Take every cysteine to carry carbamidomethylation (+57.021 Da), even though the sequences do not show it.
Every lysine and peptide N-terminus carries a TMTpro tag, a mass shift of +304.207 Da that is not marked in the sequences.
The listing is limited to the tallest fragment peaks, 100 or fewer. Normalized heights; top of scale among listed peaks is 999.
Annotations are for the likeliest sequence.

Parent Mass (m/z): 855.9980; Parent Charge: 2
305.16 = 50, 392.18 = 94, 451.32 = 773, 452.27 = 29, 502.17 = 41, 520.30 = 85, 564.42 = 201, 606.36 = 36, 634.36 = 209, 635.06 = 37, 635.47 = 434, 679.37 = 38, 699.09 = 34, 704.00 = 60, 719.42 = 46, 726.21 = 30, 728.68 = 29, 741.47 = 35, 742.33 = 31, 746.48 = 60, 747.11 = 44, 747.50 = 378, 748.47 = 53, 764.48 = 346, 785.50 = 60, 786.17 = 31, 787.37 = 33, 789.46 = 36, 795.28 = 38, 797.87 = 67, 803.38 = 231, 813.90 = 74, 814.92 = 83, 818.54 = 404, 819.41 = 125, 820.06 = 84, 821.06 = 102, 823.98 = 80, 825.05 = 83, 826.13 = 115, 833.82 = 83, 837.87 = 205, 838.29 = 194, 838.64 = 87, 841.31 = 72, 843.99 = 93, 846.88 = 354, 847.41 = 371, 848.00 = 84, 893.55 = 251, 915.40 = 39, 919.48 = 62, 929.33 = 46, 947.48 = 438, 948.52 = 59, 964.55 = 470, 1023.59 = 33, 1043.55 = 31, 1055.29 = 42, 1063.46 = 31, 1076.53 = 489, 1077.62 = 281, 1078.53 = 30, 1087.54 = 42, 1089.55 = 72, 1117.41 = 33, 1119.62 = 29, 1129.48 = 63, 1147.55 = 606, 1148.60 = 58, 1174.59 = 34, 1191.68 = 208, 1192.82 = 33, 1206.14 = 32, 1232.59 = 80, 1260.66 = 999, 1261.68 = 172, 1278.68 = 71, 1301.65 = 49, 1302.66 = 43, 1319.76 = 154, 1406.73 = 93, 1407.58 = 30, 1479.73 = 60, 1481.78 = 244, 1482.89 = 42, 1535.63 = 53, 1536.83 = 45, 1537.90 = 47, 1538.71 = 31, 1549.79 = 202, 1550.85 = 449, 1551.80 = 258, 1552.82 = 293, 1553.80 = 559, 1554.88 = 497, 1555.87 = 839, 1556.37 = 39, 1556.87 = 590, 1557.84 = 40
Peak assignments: y1 451.32; y2 564.42; y3 635.47; y4 764.48; y5 893.55; y6 964.55; y7 1077.62; y8 1191.68; y9 1319.76; b1 392.18; b2 520.30; b3 634.36; b4 747.50; b5 818.54; b6 947.48; b7 1076.53; b8 1147.55; b9 1260.66; y4-H2O 746.48; y8-NH3 1174.59; y9-H2O 1301.65; b8-H2O 1129.48; a3 606.36; a4 719.42; a6 919.48; a8 1119.62; prec-H2O++ 847.41; y1 13C 452.27; b4 13C 748.47; b5 13C 819.41; b6 13C 948.52; y7 13C 1078.53; b8 13C 1148.60; y8 13C 1192.82; b9 13C 1261.68
Best match: SQNLAEEAIK [secure, 99%]
Modifications: only the fixed ones
Chemical formula: C62[13C]14H129N15[15N]4O24
Monoisotopic mass: 1709.9809 Da
Explained intensity: 51%
Bonds covered: 9 of 9
Protein match: 3-ketoacyl-CoA thiolase, Acetyl-CoA acetyltransferase (KY5_3277, A0A291Q9Z2)
Position in protein: 197-206
Order taken from the database: none

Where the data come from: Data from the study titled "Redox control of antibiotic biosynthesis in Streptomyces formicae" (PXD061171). The material is from Streptomyces formicae. Recorded for this sample: material: whole-cell biomass; medium: SFM agar; time: 5 days growth. Protease: trypsin. The fragmentation method was CID, and the measurements were made on Orbitrap Eclipse. Fragments were measured at unit resolution, so match them within 0.5 m/z.